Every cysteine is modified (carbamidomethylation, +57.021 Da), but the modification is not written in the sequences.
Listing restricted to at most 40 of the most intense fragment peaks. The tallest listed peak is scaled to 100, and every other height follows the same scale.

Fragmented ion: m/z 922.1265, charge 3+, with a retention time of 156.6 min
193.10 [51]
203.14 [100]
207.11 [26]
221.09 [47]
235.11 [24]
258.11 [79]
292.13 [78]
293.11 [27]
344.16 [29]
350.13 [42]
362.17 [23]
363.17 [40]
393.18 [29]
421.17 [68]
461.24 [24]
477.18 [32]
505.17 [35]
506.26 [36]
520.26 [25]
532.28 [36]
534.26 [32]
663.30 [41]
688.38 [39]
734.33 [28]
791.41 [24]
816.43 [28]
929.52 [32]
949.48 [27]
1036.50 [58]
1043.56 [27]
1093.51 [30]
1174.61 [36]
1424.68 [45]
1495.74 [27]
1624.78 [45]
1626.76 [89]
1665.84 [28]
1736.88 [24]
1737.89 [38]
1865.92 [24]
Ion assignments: 203.14 is y2+ | 258.11 is b3+ | 421.17 is b4+ | 534.26 is b5+ | 663.30 is b6+ | 734.33 is b7+ | 1626.76 is b14+ | 393.18 is a4+ | 506.26 is a5+ | 292.13 is AGY internal | 344.16 is PYT-H2O internal | 350.13 is GEY internal | 362.17 is PYT internal | 363.17 is AGYA internal | 461.24 is PYTV internal | 532.28 is PYTVA internal
Putative peptide: AGEYIEASYMNLQRPYTVAIAGYAL (confidence 90%)
Mods: none
Molecular formula: C126H190N30O38S
Precursor mass error: -0.0 ppm
Cleavages seen: 7 of 24
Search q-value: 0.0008
Cleavage: one end was not made by the enzyme
Order not fixed by the main ion series: A1-E3, S8-R14, P15-Y23, A24-L25

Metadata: Proteins were cut into peptides with trypsin. Recorded on Q Exactive Plus.